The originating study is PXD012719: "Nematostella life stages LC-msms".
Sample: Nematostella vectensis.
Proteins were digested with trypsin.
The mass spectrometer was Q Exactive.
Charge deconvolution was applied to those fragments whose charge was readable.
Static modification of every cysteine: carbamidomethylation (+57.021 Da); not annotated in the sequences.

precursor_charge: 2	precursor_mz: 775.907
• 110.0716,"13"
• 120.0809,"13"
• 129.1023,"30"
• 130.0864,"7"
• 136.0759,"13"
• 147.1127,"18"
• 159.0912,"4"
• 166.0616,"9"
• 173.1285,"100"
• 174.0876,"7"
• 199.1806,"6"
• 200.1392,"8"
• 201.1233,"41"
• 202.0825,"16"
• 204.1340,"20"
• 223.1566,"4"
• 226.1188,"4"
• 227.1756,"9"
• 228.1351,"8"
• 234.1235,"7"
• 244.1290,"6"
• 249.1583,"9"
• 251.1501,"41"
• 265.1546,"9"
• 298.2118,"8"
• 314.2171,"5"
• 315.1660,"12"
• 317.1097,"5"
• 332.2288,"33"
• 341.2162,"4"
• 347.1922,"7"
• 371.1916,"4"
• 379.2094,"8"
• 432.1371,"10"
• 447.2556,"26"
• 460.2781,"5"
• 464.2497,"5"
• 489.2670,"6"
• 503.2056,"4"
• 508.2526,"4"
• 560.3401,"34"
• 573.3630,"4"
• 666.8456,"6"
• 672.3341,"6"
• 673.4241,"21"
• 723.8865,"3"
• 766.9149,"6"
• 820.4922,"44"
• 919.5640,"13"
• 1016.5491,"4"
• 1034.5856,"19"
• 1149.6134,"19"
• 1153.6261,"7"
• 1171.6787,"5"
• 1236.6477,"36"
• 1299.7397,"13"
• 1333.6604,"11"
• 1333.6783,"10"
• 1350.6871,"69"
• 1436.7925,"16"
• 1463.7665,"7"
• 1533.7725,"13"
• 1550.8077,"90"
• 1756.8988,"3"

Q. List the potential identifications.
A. SLNSDDVFILDKGK
Chance of being right: 99%

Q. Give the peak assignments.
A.
m/z 120.0809: imm. F
m/z 129.1023: y1-H2O
m/z 130.0864: y1-NH3
m/z 147.1127: y1
m/z 173.1285: a2
m/z 174.0876: int. NS-CO
m/z 199.1806: int. IL-CO
m/z 200.1392: int. LN-CO
m/z 201.1233: b2
m/z 202.0825: int. NS
m/z 204.1340: y2
m/z 227.1756: int. IL
m/z 228.1351: int. LN
m/z 244.1290: int. DK
m/z 314.2171: y3-H2O
m/z 315.1660: b3
m/z 317.1097: int. NSD
m/z 332.2288: y3
m/z 432.1371: int. NSDD
m/z 447.2556: y4
m/z 489.2670: int. FILD
m/z 560.3401: y5
m/z 666.8456: y12-H2O++
m/z 673.4241: y6
m/z 820.4922: y7
m/z 919.5640: y8
m/z 1034.5856: y9
m/z 1149.6134: y10
m/z 1236.6477: y11
m/z 1333.6604: y12-NH3
m/z 1350.6871: y12
m/z 1463.7665: y13
m/z 1550.8077: prec

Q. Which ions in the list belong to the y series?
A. y1, y2, y3, y4, y5, y6, y7, y8, y9, y10, y11, y12 and y13.

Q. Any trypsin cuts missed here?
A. The missed-cleavage count is 1, with no cut after K12.

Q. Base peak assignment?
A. m/z 173.1285 is assigned as a2, that is, the first 2 residues (SL), charge 1+, minus CO.

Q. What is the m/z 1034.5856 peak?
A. The ion observed at m/z 1034.5856 is y9. It represents the last 9 residues (DVFILDKGK), charge 1+.